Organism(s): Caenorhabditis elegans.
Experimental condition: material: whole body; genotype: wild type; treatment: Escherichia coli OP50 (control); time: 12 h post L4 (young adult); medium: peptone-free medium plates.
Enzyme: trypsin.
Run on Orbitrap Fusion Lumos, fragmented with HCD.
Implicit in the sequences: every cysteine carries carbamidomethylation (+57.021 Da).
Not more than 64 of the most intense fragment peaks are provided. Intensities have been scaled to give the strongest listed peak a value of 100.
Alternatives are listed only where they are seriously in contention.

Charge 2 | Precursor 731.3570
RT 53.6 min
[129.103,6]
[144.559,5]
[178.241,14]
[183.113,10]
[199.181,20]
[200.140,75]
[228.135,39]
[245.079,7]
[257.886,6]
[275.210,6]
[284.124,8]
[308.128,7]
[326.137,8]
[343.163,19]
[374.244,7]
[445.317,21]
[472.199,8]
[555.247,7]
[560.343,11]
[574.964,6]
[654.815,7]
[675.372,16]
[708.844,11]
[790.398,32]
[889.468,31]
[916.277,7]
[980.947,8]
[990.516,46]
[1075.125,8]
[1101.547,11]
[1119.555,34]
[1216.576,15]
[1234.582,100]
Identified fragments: 129.10 (y1-H2O) | 200.14 (a2) | 228.14 (b2) | 245.08 (int(DE)) | 275.21 (y2) | 326.14 (b3-NH3) | 343.16 (b3) | 445.32 (y4) | 555.25 (b5-H2O) | 560.34 (y5) | 675.37 (y6) | 790.40 (y7) | 889.47 (y8) | 990.52 (y9) | 1101.55 (y10-H2O) | 1119.56 (y10) | 1216.58 (y11-H2O) | 1234.58 (y11)
ID: NLDETVDDDGLKK
Certainty: 0.99
Other contenders: none close
Mods: none; Monoisotopic mass: 1460.6995 Da; Precursor mass error: -0.0 ppm; Cleavages seen: 9 of 12; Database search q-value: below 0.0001